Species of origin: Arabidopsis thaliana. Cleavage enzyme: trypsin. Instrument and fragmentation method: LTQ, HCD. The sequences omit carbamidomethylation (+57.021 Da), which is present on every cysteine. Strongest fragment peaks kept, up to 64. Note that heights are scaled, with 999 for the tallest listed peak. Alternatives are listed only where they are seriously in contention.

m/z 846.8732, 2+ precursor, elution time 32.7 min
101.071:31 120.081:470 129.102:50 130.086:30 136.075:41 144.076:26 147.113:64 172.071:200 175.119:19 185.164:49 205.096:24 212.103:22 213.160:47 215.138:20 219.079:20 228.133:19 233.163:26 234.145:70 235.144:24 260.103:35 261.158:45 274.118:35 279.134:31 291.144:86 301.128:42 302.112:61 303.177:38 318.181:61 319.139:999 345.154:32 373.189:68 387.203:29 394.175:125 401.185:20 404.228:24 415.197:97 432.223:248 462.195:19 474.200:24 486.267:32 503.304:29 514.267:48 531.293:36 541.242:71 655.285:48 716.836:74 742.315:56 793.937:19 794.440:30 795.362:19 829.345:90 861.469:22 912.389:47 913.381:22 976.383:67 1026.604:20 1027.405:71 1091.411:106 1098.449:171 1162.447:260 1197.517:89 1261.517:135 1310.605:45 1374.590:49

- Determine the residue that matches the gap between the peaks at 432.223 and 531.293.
  The difference is 99.070, which corresponds to valine (V), residue mass 99.068.

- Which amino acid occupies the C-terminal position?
  K, lysine.

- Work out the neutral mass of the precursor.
  Multiplying (m/z − 1.00728) by 2 gives a neutral mass of 1691.732 Da.

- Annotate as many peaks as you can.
  y_1 +K (147.113), y_2 +S (234.145), y_3 +C (394.175), y_4 +F (541.242), y_5 +N (655.285), y_6 +S (742.315), y_7 +S (829.345), y_8 +M(+15.99) (976.383), y_9 +D (1091.411), y_10 +A (1162.447), y_11 +V (1261.517), y_12 +L (1374.590), b_2 +NG (172.071), b_3 +F (319.139), b_4 +L (432.223), b_5 +V (531.293), y_1-H2O (129.102), y_1-NH3 (130.086), y_8-CH4SO (912.389), y_10-CH4SO (1098.449), y_11-CH4SO (1197.517), y_12-CH4SO (1310.605), b_3-H2O (301.128), b_3-NH3 (302.112), b_4-NH3 (415.197), b_5-NH3 (514.267), a_2 (144.076), a_3 (291.144), a_4 (404.228), int(LV-CO) (185.164), int(GF) (205.096), int(LV) (213.160), int(FL-CO) (233.163), int(FL) (261.158), int(GFL) (318.181), imm. F (120.081)

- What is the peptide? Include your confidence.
  1. NGFLVADM(+15.99)SSNFCSK: almost certain, 99%

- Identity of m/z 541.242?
  Ion y_4 is the peak at m/z 541.242: the last 4 residues (FCSK), charge 1+.